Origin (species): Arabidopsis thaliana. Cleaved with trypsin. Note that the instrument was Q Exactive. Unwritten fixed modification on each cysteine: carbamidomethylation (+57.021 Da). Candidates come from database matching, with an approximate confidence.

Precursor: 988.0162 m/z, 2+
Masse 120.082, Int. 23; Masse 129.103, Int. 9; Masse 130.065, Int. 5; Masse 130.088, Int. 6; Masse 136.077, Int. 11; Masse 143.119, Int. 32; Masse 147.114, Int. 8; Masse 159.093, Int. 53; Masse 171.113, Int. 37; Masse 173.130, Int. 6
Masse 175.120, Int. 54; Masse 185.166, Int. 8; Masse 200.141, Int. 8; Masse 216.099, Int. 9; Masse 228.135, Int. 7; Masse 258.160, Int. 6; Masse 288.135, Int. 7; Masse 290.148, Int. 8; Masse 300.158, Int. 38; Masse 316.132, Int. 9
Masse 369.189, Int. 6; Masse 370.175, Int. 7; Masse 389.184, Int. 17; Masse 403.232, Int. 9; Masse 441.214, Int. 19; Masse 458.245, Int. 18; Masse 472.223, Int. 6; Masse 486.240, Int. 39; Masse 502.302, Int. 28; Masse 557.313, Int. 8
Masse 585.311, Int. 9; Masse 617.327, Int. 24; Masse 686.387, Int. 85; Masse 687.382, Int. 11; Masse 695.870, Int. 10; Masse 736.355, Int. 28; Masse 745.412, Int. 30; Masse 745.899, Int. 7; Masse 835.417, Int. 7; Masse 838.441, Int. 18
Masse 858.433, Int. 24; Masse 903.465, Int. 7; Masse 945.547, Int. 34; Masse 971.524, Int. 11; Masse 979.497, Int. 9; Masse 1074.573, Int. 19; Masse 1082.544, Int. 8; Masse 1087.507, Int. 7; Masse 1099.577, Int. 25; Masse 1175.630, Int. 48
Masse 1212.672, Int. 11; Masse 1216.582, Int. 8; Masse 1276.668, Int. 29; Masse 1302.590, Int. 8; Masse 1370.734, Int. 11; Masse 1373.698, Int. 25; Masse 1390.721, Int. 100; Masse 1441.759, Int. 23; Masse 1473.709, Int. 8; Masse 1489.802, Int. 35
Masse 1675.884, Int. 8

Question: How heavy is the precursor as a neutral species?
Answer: Applying (m/z − 1.00728) × 2 yields 1974.018 Da.

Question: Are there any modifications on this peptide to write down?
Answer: Modifications to report: none.

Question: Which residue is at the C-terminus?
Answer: That is arginine (R).

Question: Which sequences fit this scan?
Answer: GLEWVNTTESLKDVIDR
P(correct): 0.99

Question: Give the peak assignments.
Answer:
175.12: y1
290.15: y2
403.23: y3
502.30: y4
617.33: y5
745.41: y6
945.55: y8
1074.57: y9
1175.63: y10
1276.67: y11
1390.72: y12
695.87: y12(2+)
1489.80: y13
1675.88: y14
838.44: y14(2+)
171.11: b2
300.16: b3
486.24: b4
585.31: b5
1473.71: b13
1373.70: y12-NH3
143.12: a2
458.25: a4
557.31: a5
979.50: prec-NH3(2+)
216.10: internal NT
288.14: internal EW-CO
316.13: internal EW
159.09: immonium W